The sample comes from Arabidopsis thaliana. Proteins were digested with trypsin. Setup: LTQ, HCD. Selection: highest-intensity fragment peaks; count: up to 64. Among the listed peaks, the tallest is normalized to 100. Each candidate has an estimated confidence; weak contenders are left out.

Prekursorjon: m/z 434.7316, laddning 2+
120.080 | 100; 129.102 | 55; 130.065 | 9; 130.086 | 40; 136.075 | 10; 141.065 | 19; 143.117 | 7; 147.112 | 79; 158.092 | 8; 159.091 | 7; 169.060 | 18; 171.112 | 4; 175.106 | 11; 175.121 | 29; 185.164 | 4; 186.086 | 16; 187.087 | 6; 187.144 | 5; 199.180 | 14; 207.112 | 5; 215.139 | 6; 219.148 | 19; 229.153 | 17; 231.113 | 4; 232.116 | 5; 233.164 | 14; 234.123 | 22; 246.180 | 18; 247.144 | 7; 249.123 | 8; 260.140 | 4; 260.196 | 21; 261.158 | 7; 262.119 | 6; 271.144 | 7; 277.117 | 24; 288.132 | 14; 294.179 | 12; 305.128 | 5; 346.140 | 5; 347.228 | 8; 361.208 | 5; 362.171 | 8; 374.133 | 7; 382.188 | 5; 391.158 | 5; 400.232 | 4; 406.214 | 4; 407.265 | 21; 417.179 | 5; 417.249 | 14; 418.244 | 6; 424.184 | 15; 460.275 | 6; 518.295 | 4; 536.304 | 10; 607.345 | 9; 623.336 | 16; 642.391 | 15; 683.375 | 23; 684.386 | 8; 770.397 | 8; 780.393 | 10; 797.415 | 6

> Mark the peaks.
147.11 -> y1; 260.20 -> y2; 407.27 -> y3; 536.30 -> y4; 683.38 -> y5; 797.42 -> y6; 186.09 -> b2; 129.10 -> y1-H2O; 130.09 -> y1-NH3; 518.30 -> y4-H2O; 260.14 -> y4-NH3 2+; 780.39 -> y6-NH3; 169.06 -> b2-NH3; 158.09 -> a2; 233.16 -> FL-CO internal; 234.12 -> NF-CO internal; 249.12 -> FE-CO internal; 261.16 -> FL internal; 262.12 -> NF internal; 277.12 -> FE internal; 391.16 -> NFE internal; 424.18 -> FEF internal; 120.08 -> Imm-F

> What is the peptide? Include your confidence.
ANFEFLK
ID confidence: 0.99

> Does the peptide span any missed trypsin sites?
Zero.